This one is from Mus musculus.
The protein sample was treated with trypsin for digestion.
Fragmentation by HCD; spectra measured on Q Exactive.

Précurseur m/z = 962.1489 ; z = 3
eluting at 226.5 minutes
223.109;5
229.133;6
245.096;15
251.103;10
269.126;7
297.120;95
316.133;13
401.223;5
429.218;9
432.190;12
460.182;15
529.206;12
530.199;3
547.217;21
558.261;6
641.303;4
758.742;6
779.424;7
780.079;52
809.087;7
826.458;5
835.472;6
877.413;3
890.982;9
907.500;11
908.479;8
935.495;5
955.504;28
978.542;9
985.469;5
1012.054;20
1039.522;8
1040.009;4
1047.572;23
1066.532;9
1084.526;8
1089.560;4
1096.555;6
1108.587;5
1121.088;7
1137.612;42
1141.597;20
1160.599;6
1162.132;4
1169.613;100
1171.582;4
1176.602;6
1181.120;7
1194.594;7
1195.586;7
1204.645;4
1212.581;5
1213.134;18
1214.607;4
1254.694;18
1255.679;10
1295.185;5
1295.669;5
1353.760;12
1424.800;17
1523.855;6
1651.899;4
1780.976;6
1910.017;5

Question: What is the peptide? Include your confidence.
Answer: [Gln->pyro-Glu]-QGQYSPM[Oxidation]AIEEQVAVIYAGVRGYLDK, firm, 99%

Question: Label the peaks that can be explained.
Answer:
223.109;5 int. YS-CO
229.133;6 ?
245.096;15 int. PM[Oxidation]
251.103;10 int. YS
269.126;7 a_3+
297.120;95 b_3+
316.133;13 int. PM[Oxidation]A
401.223;5 ?
429.218;9 int. PM[Oxidation]AI
432.190;12 a_4+
460.182;15 b_4+
529.206;12 b_5-H2O+
530.199;3 ?
547.217;21 b_5+
558.261;6 int. PM[Oxidation]AIE
641.303;4 ?
758.742;6 ?
779.424;7 ?
780.079;52 ?
809.087;7 ?
826.458;5 y_15++
835.472;6 ?
877.413;3 ?
890.982;9 y_16++
907.500;11 y_8+
908.479;8 ?
935.495;5 ?
955.504;28 y_17++
978.542;9 y_9+
985.469;5 ?
1012.054;20 y_18++
1039.522;8 ?
1040.009;4 ?
1047.572;23 y_19++
1066.532;9 ?
1084.526;8 ?
1089.560;4 ?
1096.555;6 ?
1108.587;5 ?
1121.088;7 y_20++
1137.612;42 y_21-CH4SO++
1141.597;20 y_10+
1160.599;6 y_21-H2O++
1162.132;4 ?
1169.613;100 y_21++
1171.582;4 ?
1176.602;6 ?
1181.120;7 ?
1194.594;7 ?
1195.586;7 ?
1204.645;4 ?
1212.581;5 ?
1213.134;18 y_22++
1214.607;4 ?
1254.694;18 y_11+
1255.679;10 ?
1295.185;5 ?
1295.669;5 ?
1353.760;12 y_12+
1424.800;17 y_13+
1523.855;6 y_14+
1651.899;4 y_15+
1780.976;6 y_16+
1910.017;5 y_17+

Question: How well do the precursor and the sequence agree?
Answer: Calculated m/z 962.1444 implies an error of +4.7 ppm.

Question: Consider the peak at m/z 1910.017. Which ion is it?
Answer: Ion y_17+ is the peak at m/z 1910.017: the last 17 residues (EEQVAVIYAGVRGYLDK), charge 1+.

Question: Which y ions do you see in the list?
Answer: y8, y9, y10, y11, y12, y13, y14, y15, y16, y17, y18, y19, y20, y21 and y22.